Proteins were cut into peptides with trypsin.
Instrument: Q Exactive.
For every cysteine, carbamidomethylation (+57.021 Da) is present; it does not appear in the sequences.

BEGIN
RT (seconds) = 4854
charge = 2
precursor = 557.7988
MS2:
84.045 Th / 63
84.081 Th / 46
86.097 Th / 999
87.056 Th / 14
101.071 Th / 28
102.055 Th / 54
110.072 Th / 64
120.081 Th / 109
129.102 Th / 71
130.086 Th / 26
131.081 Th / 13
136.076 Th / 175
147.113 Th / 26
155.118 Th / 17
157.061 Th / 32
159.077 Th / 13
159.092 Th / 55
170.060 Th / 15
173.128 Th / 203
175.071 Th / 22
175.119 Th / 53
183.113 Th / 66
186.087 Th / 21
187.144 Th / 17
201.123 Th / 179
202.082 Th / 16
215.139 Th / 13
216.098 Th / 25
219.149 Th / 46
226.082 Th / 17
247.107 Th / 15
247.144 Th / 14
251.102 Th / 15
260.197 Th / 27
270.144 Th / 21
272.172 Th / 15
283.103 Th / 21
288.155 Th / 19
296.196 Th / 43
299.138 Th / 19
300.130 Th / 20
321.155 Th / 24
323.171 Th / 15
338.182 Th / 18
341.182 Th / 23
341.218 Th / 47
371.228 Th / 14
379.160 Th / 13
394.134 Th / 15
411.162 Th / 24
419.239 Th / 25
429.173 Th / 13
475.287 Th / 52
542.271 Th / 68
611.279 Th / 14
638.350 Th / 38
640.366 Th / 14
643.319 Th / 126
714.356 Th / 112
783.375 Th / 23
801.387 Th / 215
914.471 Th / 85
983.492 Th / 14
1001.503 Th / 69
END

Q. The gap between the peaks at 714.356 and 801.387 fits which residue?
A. gap=87.031; residue=serine (S); residue mass=87.032

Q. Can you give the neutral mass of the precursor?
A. Evaluating 2 × (m/z − 1.00728) gives 1113.583 Da.

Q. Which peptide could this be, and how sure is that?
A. ISLSATGFYR
Match probability: 0.99

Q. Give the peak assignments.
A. 86.10: immonium L/I | 120.08: immonium F | 131.08: int SA-CO | 136.08: immonium Y | 159.08: int SA | 173.13: a2 | 175.12: y1 | 183.11: b2-H2O | 201.12: b2 | 270.14: int SLS-H2O | 288.16: int SLS | 296.20: b3-H2O | 321.16: y2-NH3 | 338.18: y2 | 542.27: y4 | 643.32: y5 | 714.36: y6 | 783.38: y7-H2O | 801.39: y7 | 914.47: y8 | 983.49: y9-H2O | 1001.50: y9

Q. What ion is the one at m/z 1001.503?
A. m/z: 1001.503 | Ion: y9 | Description: the last 9 residues (SLSATGFYR), charge 1+

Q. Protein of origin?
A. Xanthine dehydrogenase/oxidase (A0A8C4IQP1), residues 1135 to 1144; the same sequence is also encoded elsewhere (other genes: 8).